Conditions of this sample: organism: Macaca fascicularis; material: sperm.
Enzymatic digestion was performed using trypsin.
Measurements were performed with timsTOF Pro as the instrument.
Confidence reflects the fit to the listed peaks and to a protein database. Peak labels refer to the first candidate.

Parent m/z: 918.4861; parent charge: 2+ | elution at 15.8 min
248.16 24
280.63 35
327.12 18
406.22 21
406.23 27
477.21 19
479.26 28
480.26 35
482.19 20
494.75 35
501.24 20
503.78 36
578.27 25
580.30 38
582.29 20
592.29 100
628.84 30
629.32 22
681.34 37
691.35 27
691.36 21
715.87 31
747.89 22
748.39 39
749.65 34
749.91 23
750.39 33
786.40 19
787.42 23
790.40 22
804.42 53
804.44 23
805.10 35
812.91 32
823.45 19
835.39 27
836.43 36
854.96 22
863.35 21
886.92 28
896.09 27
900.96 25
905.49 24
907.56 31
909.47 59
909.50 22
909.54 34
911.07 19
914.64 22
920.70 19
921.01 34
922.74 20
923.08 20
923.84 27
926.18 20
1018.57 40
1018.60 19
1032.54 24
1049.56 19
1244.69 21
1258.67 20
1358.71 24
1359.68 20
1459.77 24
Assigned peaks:
592.29	y6
1018.57	y10
748.39	y14 2+ 13C
580.30	b5
681.34	b6
836.43	b16-H2O 2+
750.39	b14-H2O 2+
715.87	b13 2+
628.84	y12 2+
479.26	b4
406.23	y4
1032.54	b9
248.16	y2
787.42	y8-NH3
804.44	y8
747.89	y14 2+
909.50	prec-H2O 2+
691.36	y7
1244.69	b11
Candidate: VLEHTTHTLLVGESATK (0.99)
Modified residues: none
Elemental formula: C80H134N22O27
Measured neutral mass: 1834.958 Da